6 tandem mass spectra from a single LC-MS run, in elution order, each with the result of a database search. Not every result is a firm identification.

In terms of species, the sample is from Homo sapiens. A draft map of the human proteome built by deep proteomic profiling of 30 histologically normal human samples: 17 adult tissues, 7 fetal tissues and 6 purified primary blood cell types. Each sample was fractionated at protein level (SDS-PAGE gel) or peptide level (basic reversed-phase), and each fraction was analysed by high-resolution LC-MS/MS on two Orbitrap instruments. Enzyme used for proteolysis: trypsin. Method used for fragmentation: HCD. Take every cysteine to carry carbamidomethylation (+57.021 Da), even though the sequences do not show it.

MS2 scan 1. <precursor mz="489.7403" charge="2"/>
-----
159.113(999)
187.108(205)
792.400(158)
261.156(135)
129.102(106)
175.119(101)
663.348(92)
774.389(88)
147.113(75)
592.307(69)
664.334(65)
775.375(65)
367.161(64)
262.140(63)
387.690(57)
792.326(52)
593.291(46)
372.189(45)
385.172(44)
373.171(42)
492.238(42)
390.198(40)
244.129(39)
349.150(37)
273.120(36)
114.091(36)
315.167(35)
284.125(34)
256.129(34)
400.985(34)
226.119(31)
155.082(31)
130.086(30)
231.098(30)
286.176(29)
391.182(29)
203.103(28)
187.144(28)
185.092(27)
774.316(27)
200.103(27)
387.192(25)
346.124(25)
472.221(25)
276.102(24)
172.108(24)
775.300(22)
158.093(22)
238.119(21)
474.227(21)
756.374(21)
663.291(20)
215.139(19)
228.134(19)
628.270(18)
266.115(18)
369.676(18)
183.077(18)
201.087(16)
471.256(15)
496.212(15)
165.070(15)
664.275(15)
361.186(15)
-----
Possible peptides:
- SVQATTEN(+0.98)K - 60%
- SVQ(+0.98)ATTENK - 40%
The fragments leave the site open.
Source protein: Delta(3,5)-Delta(2,4)-dienoyl-CoA isomerase, mitochondrial (ECH1, Q13011)
Peak assignments (top candidate): y1 at 147.113 | y2 at 262.140 | y3 at 391.182 | b2 at 187.108 | b3 at 315.167 | y1-18 at 129.102 | y1-17 at 130.086 | y2-18 at 244.129 | y3-18 at 373.171 | y7-18^2 at 387.690 | a2 at 159.113 | int QA-28 at 172.108 | int TT-18 at 185.092 | int QA at 200.103 | int TT at 203.103 | int VQ at 228.134 | int TE at 231.098 | int TEN(+0.98) at 346.124

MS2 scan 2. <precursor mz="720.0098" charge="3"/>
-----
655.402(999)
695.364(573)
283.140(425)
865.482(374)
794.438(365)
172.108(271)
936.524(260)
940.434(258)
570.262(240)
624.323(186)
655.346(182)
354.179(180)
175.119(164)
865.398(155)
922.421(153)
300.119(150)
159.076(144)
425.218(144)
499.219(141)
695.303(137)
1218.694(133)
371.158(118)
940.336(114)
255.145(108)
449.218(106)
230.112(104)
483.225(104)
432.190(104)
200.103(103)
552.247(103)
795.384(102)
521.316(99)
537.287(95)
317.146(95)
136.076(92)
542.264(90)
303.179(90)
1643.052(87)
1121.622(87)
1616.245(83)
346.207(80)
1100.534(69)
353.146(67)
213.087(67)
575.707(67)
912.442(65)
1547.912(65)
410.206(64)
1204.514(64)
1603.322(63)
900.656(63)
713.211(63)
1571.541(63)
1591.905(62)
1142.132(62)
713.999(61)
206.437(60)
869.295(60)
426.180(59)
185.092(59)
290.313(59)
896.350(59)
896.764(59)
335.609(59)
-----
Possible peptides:
- SPN(+0.98)AGAAPDSAPGQAAVASAYQR - 90%
Source protein: Phenylethanolamine N-methyltransferase (PNMT, P11086) | Order taken from the database: S1-P2, G5-A6, P8-S19, A20-Y21
Peak assignments: y1 at 175.119 | y2 at 303.179 | y4 at 537.287 | b2 at 185.092 | b3 at 300.119 | b4 at 371.158 | b6 at 499.219 | b7 at 570.262 | y3-17 at 449.218 | b4-18 at 353.146 | b7-18 at 552.247 | b14-18 at 1204.514 | precursor-18^3 at 713.999 | imm(Y) at 136.076

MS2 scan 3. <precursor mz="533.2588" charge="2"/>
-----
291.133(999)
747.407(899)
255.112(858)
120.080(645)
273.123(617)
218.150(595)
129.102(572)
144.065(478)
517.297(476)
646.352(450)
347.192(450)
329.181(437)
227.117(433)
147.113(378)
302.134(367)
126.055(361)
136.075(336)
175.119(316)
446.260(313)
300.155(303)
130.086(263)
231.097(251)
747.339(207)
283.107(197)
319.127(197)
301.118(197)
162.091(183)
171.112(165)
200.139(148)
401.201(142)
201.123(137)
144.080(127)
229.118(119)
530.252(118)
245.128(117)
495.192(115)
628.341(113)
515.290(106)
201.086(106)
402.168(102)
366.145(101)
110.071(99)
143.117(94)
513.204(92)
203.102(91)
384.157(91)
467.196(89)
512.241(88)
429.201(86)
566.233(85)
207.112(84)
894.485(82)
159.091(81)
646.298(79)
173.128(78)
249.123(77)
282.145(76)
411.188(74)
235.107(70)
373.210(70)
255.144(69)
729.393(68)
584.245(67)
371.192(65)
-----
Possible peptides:
- (+42.01)-EFTEAVEAK - 99%
Source protein: Prohibitin 1 (PHB1, P35232) | Order taken from the database: E1-F2, T3-E4
Peak assignments: y1 at 147.113 | y2 at 218.150 | y3 at 347.192 | y4 at 446.260 | y5 at 517.297 | b2 at 319.127 | y1-18 at 129.102 | y1-17 at 130.086 | y2-18 at 200.139 | y2-17 at 201.123 | y3-18 at 329.181 | b2-18 at 301.118 | b3-18 at 402.168 | a1 at 144.065 | a2 at 291.133 | int AV-28 at 143.117 | int AV at 171.112 | int EA at 201.086 | int TE-28 at 203.102 | int VE at 229.118 | int TE at 231.097 | int FT at 249.123 | int EAV-18 at 282.145 | int EAV at 300.155 | int TEA at 302.134 | int AVEA at 371.192 | int TEAV at 401.201 | imm(F) at 120.080

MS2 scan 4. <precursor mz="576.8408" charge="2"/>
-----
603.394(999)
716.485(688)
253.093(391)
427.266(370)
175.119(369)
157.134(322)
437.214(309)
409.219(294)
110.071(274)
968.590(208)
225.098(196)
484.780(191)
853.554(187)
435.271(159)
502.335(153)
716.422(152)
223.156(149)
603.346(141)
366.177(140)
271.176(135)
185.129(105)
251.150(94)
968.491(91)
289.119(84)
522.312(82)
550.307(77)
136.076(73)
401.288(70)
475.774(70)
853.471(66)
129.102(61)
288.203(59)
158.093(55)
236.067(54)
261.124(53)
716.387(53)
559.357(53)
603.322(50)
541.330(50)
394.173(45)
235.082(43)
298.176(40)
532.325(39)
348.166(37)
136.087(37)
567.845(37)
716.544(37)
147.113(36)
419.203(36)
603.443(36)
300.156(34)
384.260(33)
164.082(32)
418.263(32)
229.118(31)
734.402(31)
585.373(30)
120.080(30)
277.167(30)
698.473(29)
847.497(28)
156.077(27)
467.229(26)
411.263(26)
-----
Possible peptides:
- ALDHITTLLR - 99%
Source protein: Phenylethanolamine N-methyltransferase (PNMT, P11086) | Order taken from the database: A1-L2, I5-T6
Peak assignments: y1 at 175.119 | y2 at 288.203 | y3 at 401.288 | y4 at 502.335 | y7^2 at 427.266 | y8^2 at 484.780 | b2 at 185.129 | b3 at 300.156 | b4 at 437.214 | y1-17 at 158.093 | y2-17 at 271.176 | y3-17 at 384.260 | y5-18 at 585.373 | y7-18^2 at 418.263 | y8-18^2 at 475.774 | b4-18 at 419.203 | a2 at 157.134 | a4 at 409.219 | int HI-28 at 223.156 | int DH-28 at 225.098 | int LD at 229.118 | int HI at 251.150 | int DH at 253.093 | int LDH at 366.177 | imm(H) at 110.071

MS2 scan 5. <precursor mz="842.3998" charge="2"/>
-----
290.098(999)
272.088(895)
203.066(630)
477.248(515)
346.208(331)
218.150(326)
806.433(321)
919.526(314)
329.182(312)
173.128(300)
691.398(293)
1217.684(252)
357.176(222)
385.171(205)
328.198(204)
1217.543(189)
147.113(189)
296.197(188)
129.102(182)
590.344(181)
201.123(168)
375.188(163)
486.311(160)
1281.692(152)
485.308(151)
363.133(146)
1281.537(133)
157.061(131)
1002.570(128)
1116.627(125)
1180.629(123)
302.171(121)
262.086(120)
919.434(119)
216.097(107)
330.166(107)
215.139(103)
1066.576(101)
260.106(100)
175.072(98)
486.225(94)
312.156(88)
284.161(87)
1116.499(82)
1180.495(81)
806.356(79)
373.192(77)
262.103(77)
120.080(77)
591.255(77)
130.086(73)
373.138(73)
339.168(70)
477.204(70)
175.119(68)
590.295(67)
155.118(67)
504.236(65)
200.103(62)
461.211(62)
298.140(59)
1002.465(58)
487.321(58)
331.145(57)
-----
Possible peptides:
- SDSITNM(+15.99)LDTLMQAK - 99%
Source protein: Steroid 17-alpha-hydroxylase/17,20 lyase (CYP17A1, P05093) | Order taken from the database: S1-D2, I4-L11
Peak assignments: y1 at 147.113 | y2 at 218.150 | y3 at 346.208 | y4 at 477.248 | b2 at 203.066 | b3 at 290.098 | y1-18 at 129.102 | y1-17 at 130.086 | y2-17 at 201.123 | y3-18 at 328.198 | y3-17 at 329.182 | b3-18 at 272.088 | b4-18 at 385.171 | a2 at 175.072 | a3 at 262.103 | int QA at 200.103 | int IT at 215.139 | int TN at 216.097 | int MQ at 260.106 | int NM(+15.99) at 262.086 | int SIT-18 at 284.161 | int SIT at 302.171 | int LDT-18 at 312.156 | int LDT at 330.166 | int MQA at 331.145 | int TNM(+15.99) at 363.133 | int LMQ at 373.192 | int M(+15.99)LDT at 477.204

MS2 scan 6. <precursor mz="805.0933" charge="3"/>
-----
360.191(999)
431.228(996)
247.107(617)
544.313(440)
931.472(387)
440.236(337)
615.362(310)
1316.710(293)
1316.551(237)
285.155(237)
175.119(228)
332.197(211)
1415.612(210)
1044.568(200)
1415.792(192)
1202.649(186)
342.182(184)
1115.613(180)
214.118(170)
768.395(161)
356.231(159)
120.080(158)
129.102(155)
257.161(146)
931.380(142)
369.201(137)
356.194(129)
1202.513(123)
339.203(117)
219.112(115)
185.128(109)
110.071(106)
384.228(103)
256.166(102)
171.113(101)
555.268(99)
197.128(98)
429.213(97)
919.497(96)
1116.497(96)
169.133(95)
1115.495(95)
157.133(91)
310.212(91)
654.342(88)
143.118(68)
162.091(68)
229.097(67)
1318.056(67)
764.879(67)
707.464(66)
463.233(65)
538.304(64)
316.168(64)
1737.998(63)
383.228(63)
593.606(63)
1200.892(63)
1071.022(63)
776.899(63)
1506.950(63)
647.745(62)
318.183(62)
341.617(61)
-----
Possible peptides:
- (+42.01)-FGLALAVAGGVVNSALYNVDAGHR - 90%
Source protein: Prohibitin 1 (PHB1, P35232) | Order taken from the database: F1-G2, A6-V19, G22-H23
Peak assignments: y1 at 175.119 | y3 at 369.201 | y4 at 440.236 | y5 at 555.268 | b2 at 247.107 | b3 at 360.191 | b4 at 431.228 | b5 at 544.313 | b2-18 at 229.097 | b3-18 at 342.182 | a1 at 162.091 | a2 at 219.112 | a3 at 332.197 | int GL-28 at 143.118 | int LA-28 at 157.133 | int GL at 171.113 | int LA at 185.128 | int VN at 214.118 | int ALA at 256.166 | int VAGG at 285.155 | imm(H) at 110.071 | imm(F) at 120.080